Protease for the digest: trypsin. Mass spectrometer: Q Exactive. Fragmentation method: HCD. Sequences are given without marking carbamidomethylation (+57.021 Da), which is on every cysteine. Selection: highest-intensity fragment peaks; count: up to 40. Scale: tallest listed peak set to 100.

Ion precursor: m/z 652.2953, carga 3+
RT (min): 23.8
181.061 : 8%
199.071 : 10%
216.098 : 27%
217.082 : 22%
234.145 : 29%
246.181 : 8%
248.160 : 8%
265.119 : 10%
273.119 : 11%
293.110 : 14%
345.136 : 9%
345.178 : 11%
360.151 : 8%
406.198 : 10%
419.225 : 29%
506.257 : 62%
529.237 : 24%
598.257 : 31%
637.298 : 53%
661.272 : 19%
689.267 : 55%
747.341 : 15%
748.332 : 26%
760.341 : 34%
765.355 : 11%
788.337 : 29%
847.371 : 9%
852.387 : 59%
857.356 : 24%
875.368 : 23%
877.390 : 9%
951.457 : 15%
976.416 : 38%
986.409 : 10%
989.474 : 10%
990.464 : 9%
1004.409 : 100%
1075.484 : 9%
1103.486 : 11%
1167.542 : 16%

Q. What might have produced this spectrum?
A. ERENCVSEVSQMSGQSK - 0.99

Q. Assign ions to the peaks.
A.
| m/z | ion |
|---|---|
| 199.071 | SE-H2O internal |
| 216.098 | SQ internal |
| 217.082 | SE internal |
| 234.145 | y2 |
| 265.119 | b4++ |
| 273.119 | SGQ internal |
| 345.136 | b5++ |
| 345.178 | y3-NH3 |
| 360.151 | SGQS internal |
| 419.225 | y4 |
| 506.257 | y5 |
| 529.237 | b4 |
| 637.298 | y6 |
| 661.272 | a5 |
| 689.267 | b5 |
| 747.341 | y7-H2O |
| 748.332 | y7-NH3 |
| 760.341 | a6 |
| 765.355 | y7 |
| 788.337 | b6 |
| 847.371 | a7 |
| 852.387 | y8 |
| 857.356 | b7-H2O |
| 875.368 | b7 |
| 951.457 | y9 |
| 976.416 | a8 |
| 986.409 | b8-H2O |
| 1004.409 | b8 |
| 1075.484 | a9 |
| 1103.486 | b9 |
| 1167.542 | y11 |